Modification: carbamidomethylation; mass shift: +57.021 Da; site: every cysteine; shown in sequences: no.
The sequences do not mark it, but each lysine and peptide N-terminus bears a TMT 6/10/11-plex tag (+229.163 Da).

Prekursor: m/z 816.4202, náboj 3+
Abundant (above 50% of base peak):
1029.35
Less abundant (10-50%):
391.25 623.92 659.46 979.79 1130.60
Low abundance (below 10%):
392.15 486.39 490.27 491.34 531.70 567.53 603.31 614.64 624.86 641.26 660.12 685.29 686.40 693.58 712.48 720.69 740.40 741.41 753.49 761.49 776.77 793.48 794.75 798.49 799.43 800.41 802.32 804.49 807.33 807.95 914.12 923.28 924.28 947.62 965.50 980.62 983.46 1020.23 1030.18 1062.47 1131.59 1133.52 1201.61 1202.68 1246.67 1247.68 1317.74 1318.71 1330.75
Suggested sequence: VTMGGQCVALAPDDSLLVPAGF
Conf.: 90%
Error: -2.1 ppm; Explained intensity: 72%; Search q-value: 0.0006; Organism: Rattus norvegicus; Termini: one end was not made by the enzyme; Residues the ladder does not order: V1-L10, P12-L17, P19-F22
Assignments:
- b(18)++, 1029.35
- b(17)++, 979.79
- y(4), 391.25
- b(10)++, 623.92
- b(11)++, 659.46
- y(11), 1130.60
- b(11), 1317.74
- b(11) 13C, 1318.71
- y(11) 13C, 1131.59
- b(10), 1246.67
- b(16)-H2O++, 914.12
- y(4) 13C, 392.15
- b(10) 13C, 1247.68
- y(5), 490.27
- b(18)-H2O++, 1020.23
- y(5) 13C, 491.34
- y(12), 1201.61

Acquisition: The specimen is from Rattus norvegicus. The sample: strain: Han Wistar (RjHan:WI); time: 12 weeks on diet; diet: CDAA and CSAA animals mixed in one TMT plex. enzyme=trypsin. Spectra from Orbitrap Fusion Lumos, fragmentation method CID. MS2 resolution: low (0.5 m/z tolerance).